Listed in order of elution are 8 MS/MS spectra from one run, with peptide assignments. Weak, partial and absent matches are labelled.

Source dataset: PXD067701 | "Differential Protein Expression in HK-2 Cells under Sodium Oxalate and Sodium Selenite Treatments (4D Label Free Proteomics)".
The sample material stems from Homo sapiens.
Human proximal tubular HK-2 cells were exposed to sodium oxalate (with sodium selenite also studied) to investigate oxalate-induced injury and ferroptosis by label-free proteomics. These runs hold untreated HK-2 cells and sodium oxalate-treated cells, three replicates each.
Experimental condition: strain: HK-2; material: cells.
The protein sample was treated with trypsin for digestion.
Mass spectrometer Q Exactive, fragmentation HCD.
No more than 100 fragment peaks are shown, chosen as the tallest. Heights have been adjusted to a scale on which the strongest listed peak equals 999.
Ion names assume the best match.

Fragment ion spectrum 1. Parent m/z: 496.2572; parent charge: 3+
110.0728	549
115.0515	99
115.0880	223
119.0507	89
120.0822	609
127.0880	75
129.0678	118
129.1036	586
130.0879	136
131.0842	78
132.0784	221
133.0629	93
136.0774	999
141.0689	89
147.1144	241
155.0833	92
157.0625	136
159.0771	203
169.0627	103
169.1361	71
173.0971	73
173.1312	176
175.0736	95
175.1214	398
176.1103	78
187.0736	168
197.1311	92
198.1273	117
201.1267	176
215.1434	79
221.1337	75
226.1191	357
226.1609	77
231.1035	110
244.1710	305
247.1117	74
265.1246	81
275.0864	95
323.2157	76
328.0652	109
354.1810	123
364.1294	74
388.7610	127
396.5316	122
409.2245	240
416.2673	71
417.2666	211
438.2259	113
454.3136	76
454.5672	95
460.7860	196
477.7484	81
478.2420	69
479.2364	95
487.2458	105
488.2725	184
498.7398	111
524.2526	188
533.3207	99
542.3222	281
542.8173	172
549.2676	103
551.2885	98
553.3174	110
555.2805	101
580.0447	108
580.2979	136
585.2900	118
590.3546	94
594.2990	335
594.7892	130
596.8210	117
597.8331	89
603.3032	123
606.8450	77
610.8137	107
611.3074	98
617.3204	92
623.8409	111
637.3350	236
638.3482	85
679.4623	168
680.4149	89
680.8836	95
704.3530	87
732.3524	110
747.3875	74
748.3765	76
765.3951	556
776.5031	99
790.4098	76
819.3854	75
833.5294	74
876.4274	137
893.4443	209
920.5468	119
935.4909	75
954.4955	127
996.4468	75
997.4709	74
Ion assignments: y1 147.1144, y2 244.1710, y4 454.3136, y6 679.4623, y7 776.5031, y7(2+) 388.7610, y8 833.5294, y8(2+) 417.2666, y9 920.5468, y9(2+) 460.7860, y10(2+) 542.3222, y11(2+) 606.8450, b2 275.0864, y1-H2O 129.1036, y1-NH3 130.0879, y10-H2O(2+) 533.3207, y11-H2O(2+) 597.8331, immonium Y 136.0774
Likeliest peptide: NC[+57.0215]EYSGPPKPLPK
Confidence in the match: 0.95
Cleavages seen: 9 of 12
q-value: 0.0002
Precursor neutral mass: 1485.750 Da

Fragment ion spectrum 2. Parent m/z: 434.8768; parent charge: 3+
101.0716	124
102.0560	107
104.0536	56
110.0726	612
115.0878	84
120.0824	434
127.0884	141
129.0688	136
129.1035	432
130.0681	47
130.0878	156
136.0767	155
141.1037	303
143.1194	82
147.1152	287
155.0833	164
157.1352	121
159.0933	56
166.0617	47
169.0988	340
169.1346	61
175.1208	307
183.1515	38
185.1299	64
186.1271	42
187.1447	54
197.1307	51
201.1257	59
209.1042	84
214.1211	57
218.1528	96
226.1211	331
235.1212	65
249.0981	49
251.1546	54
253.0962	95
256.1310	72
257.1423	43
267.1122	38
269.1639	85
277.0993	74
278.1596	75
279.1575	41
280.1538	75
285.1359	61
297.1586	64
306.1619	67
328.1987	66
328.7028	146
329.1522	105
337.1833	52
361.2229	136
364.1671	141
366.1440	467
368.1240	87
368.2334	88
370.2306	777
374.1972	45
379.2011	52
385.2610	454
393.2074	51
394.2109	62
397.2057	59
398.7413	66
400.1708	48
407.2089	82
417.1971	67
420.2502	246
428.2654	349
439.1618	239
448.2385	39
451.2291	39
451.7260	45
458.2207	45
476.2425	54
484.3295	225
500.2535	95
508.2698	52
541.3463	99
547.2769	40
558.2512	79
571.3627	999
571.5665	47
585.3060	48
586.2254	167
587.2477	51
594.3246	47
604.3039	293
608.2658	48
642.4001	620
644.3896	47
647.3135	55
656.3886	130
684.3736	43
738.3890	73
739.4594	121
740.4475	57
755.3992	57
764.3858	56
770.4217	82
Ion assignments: y1 147.1152, y2 218.1528, y4 476.2425, y5 547.2769, y6 604.3039, b2 253.0962, b3 368.1240, b4 439.1618, b5 586.2254, y1-H2O 129.1035, y1-NH3 130.0878, y2-NH3 201.1257, y4-H2O 458.2207, immonium E 102.0560, immonium H 110.0726, immonium F 120.0824
Likeliest peptide: DHDAFLGAEEAK
Confidence in the match: 0.99
Cleavages seen: 9 of 11
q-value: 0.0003
Precursor neutral mass: 1301.609 Da

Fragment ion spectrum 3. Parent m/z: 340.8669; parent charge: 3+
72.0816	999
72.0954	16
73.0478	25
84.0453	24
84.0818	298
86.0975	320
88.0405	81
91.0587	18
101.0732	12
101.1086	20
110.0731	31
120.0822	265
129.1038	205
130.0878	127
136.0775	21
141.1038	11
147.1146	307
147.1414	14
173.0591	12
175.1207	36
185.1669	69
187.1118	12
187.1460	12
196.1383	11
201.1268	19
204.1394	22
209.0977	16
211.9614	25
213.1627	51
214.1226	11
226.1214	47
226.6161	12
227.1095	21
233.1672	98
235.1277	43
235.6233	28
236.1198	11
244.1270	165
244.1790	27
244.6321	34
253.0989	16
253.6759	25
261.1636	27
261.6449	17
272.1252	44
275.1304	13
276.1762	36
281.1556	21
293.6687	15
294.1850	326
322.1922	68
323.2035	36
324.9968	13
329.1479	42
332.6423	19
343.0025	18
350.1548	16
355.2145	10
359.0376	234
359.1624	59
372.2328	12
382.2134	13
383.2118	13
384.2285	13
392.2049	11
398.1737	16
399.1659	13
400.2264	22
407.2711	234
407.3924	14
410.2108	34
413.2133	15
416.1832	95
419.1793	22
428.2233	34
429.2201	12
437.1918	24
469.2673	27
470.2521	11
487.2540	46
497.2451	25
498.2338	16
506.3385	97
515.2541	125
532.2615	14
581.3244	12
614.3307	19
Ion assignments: y1 147.1146, y2 294.1850, y3 407.2711, y3(2+) 204.1394, y4 506.3385, y4(2+) 253.6759, b3 359.1624, b4 416.1832, b5 515.2541, b6 614.3307, y1-H2O 129.1038, y1-NH3 130.0878, y2-H2O 276.1762, y6-NH3(2+) 323.2035, b2-H2O 226.1214, b2-NH3 227.1095, b4-H2O 398.1737, b5-H2O 497.2451, a1 88.0405, a5 487.2540, internal-DG 173.0591, internal-VL-CO 185.1669, internal-VL 213.1627, internal-LF-CO 233.1672, internal-LF 261.1636, internal-DGV 272.1252, internal-KDGV 400.2264, immonium V 72.0816, immonium K-NH3 84.0818, immonium L/I 86.0975, immonium K 101.1086, immonium F 120.0822
Likeliest peptide: DKDGVVLFK
Confidence in the match: 0.99
Cleavages seen: 6 of 8
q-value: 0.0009
Precursor neutral mass: 1019.579 Da

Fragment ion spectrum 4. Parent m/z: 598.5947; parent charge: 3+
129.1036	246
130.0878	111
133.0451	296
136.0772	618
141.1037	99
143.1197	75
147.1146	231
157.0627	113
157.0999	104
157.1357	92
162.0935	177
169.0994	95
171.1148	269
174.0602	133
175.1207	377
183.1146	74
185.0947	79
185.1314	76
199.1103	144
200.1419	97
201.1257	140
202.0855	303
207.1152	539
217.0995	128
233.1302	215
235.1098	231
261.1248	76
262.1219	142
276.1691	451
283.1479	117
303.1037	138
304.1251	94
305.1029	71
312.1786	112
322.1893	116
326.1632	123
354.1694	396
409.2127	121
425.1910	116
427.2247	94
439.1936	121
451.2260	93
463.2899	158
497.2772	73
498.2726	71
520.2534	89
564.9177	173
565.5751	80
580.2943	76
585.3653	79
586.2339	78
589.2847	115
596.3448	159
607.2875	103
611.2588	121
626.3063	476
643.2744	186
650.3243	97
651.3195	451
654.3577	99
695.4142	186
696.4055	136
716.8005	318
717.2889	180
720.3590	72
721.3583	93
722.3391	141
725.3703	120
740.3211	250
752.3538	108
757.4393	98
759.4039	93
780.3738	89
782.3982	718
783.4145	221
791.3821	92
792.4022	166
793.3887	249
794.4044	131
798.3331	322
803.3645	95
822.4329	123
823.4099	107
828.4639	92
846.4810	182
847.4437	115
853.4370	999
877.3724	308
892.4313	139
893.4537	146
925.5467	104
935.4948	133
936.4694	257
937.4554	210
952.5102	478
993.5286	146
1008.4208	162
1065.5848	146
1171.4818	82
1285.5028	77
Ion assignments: y1 175.1207, y4 611.2588, y5 740.3211, y6 877.3724, y6(2+) 439.1936, y7 1008.4208, y8 1171.4818, y9(2+) 643.2744, y10(2+) 716.8005, y11(2+) 798.3331, b2 199.1103, a2 171.1148, immonium C(cam) 133.0451, immonium Y 136.0772
Likeliest peptide: TPYFNYMHEC[+57.0215]FER
Confidence in the match: 0.99
Cleavages seen: 9 of 12
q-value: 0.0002
Precursor neutral mass: 1792.762 Da

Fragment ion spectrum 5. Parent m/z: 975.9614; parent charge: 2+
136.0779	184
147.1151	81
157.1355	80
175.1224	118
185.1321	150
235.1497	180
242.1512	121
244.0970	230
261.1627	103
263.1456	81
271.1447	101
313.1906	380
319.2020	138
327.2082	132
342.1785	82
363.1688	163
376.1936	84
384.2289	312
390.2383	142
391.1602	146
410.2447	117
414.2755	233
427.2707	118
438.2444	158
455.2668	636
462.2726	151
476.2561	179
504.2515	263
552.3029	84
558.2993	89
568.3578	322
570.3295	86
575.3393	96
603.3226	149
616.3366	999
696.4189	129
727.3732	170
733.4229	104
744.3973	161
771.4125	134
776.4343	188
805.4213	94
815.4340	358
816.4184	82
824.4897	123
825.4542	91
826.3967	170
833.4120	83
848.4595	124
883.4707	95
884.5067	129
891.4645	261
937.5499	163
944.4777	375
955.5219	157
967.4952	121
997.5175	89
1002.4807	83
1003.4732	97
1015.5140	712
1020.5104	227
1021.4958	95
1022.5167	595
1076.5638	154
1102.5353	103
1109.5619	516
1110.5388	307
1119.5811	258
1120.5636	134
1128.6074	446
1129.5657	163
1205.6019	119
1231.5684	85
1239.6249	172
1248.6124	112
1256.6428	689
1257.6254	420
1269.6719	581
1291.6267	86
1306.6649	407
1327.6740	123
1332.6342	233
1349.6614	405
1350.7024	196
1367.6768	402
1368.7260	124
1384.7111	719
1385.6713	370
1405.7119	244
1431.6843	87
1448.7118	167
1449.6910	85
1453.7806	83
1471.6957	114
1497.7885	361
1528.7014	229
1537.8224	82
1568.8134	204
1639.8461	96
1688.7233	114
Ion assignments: y1 175.1224, y6 826.3967, y8 1022.5167, y9 1109.5619, y10 1256.6428, y11 1327.6740, y13 1471.6957, y14 1528.7014, y15 1688.7233, b2 263.1456, y12-NH3 1367.6768, a2 235.1497, immonium Y 136.0779
Likeliest peptide: YVC[+57.0215]GSGAFSPVC[+57.0215]TYLNR
Confidence in the match: 0.80
Precursor neutral mass: 1949.908 Da

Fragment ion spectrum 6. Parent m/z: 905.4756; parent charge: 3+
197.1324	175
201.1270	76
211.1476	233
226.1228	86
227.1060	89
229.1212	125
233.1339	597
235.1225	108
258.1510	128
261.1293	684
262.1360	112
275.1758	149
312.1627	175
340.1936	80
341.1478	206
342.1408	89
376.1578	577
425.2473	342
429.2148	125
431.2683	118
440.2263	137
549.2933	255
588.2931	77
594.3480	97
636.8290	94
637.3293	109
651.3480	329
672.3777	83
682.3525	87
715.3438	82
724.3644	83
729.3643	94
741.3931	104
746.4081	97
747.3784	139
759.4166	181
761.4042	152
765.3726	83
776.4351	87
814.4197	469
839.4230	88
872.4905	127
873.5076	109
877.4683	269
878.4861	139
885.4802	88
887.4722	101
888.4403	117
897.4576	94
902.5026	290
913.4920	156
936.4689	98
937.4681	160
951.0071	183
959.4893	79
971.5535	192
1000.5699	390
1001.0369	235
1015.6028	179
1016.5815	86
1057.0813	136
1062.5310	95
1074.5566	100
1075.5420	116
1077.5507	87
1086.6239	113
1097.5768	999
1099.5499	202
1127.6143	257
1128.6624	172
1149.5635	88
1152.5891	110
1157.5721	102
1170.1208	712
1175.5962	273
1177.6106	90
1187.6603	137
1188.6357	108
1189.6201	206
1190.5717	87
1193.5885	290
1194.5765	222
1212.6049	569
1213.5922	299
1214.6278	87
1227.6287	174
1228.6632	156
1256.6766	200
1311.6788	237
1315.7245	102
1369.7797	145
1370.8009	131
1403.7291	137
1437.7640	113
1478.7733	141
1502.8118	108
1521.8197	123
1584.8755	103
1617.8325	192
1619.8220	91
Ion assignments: y2 275.1758, y4 431.2683, y6 651.3480, y7 814.4197, y8 913.4920, y10 1097.5768, y10(2+) 549.2933, y11 1212.6049, y12 1311.6788, y14 1521.8197, y14(2+) 761.4042, b2 229.1212, b7 776.4351, b11 1193.5885, b13 1403.7291, b14 1502.8118, b15 1617.8325, b18(2+) 951.0071, y2-NH3 258.1510, y11-H2O 1194.5765, b8-H2O 872.4905, b10-H2O 1074.5566, b11-H2O 1175.5962, b11-H2O(2+) 588.2931, b12-H2O(2+) 636.8290, a2 201.1270, internal-PLVD 425.2473, b12-H2O(2+) iso1 637.3293
Likeliest peptide: IDSIPHLNN[+0.9840]STPLVDPSVYGYGVQK
Confidence in the match: 0.50
Alternatives: IDSIPHLN[+0.9840]NSTPLVDPSVYGYGVQK, 0.35
The fragments leave the site open.
Precursor neutral mass: 2713.405 Da

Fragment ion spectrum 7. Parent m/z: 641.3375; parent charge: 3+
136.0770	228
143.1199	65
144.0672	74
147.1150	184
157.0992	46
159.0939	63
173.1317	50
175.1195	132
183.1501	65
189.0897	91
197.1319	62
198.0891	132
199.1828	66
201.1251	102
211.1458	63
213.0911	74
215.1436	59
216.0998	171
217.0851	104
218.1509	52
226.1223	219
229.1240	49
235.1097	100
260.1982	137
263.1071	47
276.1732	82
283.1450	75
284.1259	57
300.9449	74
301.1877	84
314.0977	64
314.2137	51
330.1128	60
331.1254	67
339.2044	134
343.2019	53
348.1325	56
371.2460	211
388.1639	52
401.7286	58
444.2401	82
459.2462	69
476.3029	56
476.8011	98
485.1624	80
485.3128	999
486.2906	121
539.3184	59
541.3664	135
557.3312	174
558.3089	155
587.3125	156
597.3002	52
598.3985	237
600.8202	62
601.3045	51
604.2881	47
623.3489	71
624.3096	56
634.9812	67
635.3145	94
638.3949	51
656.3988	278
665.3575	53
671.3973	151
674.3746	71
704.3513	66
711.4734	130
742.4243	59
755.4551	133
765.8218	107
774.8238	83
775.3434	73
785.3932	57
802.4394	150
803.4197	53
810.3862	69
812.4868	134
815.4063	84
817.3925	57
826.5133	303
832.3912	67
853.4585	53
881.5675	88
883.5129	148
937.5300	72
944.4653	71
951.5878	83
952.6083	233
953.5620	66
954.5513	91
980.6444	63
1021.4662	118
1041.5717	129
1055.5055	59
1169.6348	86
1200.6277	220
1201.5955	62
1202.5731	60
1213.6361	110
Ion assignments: y1 175.1195, y3 459.2462, y4 558.3089, y5 671.3973, y6 802.4394, y6(2+) 401.7286, y10 1200.6277, y10(2+) 600.8202, y14(2+) 853.4585, b2 217.0851, b9 1021.4662, b3-H2O 330.1128, b6-H2O 704.3513, a2 189.0897, parent-H2O(3+) 635.3145
Likeliest peptide: DTMVFKPSDVMLVHFR
Confidence in the match: 0.90
Cleavages seen: 8 of 15
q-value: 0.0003
Precursor neutral mass: 1920.991 Da

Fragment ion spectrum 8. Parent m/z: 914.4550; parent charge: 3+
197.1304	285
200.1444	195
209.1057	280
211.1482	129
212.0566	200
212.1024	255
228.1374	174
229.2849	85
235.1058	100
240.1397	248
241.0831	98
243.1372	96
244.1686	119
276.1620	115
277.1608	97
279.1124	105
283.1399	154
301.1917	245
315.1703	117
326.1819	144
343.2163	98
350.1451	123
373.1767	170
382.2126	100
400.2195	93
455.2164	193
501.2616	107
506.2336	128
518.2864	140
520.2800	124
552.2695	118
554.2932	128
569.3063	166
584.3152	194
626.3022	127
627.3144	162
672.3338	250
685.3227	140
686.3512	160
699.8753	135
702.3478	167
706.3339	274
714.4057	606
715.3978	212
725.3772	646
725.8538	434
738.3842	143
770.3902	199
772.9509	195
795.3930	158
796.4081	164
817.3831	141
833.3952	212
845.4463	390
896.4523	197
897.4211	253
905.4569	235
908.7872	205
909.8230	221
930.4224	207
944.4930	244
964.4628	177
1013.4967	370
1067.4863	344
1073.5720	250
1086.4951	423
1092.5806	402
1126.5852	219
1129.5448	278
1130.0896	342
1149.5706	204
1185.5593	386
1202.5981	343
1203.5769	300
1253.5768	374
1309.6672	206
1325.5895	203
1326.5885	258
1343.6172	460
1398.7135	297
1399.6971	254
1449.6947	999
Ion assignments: y4 518.2864, y6 714.4057, y7 845.4463, y9 1073.5720, y10 1202.5981, y12 1398.7135, y12(2+) 699.8753, b3 400.2195, b8 1086.4951, b10 1343.6172, y4-NH3 501.2616, y10-NH3 1185.5593, b2-H2O 283.1399, b3-H2O 382.2126, b10-H2O 1325.5895, b10-NH3 1326.5885, internal-PVEE 455.2164, internal-PVEEVM 685.3227
Likeliest peptide: EK[+43.0058]VWAHYEEQPVEEVMPVLEEK
Confidence in the match: 0.40
Precursor neutral mass: 2740.343 Da